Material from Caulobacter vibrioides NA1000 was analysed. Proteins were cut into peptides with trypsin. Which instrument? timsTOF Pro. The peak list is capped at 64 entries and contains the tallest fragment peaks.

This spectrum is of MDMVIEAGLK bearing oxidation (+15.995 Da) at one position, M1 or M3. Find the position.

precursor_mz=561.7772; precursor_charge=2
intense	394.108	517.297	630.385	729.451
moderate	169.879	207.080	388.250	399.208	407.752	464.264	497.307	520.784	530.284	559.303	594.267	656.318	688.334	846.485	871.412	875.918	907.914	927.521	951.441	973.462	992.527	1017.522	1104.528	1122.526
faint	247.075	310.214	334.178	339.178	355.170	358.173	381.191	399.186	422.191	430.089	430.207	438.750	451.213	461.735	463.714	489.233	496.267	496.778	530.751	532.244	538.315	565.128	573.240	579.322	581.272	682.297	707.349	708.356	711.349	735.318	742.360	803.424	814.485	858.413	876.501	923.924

b2 at 247.075, y8++ at 438.750 and y9++ at 496.267: consistent with M3, not with M1. With the modification at M3, the peptide reads MDM(ox)VIEAGLK.

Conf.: confident, 98%
Marked peaks:
| m/z | ion |
|---|---|
| 247.075 | b2 |
| 388.250 | y4 |
| 394.108 | b3 |
| 438.750 | y8++ |
| 464.264 | y9-CH4SO++ |
| 496.267 | y9++ |
| 517.297 | y5 |
| 630.385 | y6 |
| 729.451 | y7 |
| 735.318 | b6 |
| 876.501 | y8 |
| 927.521 | y9-CH4SO |